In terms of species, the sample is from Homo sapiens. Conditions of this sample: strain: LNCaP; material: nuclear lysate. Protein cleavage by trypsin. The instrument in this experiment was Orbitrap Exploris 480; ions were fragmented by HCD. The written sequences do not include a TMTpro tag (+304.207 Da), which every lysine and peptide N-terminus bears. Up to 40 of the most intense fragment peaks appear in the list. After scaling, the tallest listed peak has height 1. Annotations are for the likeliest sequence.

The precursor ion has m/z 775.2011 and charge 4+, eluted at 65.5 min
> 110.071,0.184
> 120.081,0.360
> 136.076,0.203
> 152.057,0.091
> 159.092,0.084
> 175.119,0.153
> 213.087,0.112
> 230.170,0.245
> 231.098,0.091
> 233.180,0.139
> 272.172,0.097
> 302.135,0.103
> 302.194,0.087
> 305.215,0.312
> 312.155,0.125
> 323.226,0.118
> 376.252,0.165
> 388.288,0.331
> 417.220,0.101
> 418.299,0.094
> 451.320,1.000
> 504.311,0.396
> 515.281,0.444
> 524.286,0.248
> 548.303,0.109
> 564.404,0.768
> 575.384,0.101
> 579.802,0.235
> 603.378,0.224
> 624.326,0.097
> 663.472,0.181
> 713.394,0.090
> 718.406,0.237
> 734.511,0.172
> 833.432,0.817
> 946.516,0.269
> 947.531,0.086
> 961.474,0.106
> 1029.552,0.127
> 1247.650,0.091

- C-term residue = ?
  Lysine, i.e. K.

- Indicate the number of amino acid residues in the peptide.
  Peptide length = 21 residues.

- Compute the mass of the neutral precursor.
  Evaluating 4 × (m/z − 1.00728) gives 3096.775 Da.

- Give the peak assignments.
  [(213.087, "internal TE-H2O"), (231.098, "internal TE"), (302.135, "internal TEA"), (305.215, "cleaved tag"), (376.252, "b1+"), (451.320, "y1+"), (504.311, "b2+"), (564.404, "y2+"), (575.384, "a3+"), (603.378, "b3+"), (663.472, "y3+"), (718.406, "b4+"), (734.511, "y4+"), (833.432, "b5+"), (946.516, "b6+"), (1029.552, "b7-H2O+"), (1247.650, "b9+")]

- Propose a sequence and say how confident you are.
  {"AQVDDLTEAVAAKDSQLAVLK": 0.99}

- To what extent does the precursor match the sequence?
  With a calculated m/z of 775.2036, the error comes to -3.2 ppm.

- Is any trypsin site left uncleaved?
  n = 1; after K13.

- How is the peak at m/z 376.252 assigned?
  The signal at m/z 376.252 corresponds to b1+, namely the first residue (A), charge 1+.